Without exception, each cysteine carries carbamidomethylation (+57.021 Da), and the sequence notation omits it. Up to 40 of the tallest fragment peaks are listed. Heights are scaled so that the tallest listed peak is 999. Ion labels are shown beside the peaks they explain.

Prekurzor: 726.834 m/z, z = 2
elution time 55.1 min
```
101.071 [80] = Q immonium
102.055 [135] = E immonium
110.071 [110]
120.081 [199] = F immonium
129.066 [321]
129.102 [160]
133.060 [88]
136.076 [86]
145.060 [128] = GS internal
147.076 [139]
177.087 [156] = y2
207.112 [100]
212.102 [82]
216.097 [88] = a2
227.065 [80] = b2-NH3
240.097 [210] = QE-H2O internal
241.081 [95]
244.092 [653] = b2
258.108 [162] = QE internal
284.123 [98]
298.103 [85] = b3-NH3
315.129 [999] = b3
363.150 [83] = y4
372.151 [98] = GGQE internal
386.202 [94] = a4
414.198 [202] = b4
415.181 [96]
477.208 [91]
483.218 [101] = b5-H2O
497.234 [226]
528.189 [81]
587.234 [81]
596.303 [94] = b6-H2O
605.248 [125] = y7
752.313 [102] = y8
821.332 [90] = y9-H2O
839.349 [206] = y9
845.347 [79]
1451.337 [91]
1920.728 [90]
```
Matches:
1) DQAVSISFGGQEGSA | confident, 99%
Mods: none; Calculated mass: 1451.6529 Da; Backbone bonds with an ion: 8 of 14; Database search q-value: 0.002; Observed mass: 1451.653 Da

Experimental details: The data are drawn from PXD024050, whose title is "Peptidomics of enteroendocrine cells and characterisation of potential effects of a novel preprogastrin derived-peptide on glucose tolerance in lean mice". Biological source: Mus musculus. No enzymatic digestion preceded the measurement of these peptides. Acquisition was done on Q Exactive.